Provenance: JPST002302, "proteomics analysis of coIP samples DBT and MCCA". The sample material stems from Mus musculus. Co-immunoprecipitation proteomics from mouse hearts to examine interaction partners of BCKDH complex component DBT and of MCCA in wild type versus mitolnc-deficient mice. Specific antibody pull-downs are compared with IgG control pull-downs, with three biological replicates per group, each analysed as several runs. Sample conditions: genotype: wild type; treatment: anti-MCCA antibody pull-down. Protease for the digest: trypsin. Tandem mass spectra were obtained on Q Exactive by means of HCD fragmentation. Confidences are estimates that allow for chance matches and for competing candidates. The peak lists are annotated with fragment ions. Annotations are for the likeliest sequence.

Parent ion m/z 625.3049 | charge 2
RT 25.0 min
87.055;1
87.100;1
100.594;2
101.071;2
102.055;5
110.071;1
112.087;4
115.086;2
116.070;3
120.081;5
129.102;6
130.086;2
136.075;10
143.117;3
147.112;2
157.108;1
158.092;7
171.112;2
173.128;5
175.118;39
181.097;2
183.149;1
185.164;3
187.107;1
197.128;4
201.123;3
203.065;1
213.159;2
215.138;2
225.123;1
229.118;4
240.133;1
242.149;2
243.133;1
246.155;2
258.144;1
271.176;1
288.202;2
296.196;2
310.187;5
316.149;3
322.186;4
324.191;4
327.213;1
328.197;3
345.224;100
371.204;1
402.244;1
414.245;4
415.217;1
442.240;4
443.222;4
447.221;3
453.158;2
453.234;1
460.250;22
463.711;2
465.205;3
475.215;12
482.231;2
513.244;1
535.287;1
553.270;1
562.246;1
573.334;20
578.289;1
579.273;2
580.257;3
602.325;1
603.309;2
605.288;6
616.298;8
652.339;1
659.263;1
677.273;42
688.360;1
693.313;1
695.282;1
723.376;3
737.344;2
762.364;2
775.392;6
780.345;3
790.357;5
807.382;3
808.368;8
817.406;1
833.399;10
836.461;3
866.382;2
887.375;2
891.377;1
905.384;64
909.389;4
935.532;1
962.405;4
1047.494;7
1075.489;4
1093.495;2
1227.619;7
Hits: unassigned
Precursor neutral mass: 1248.595 Da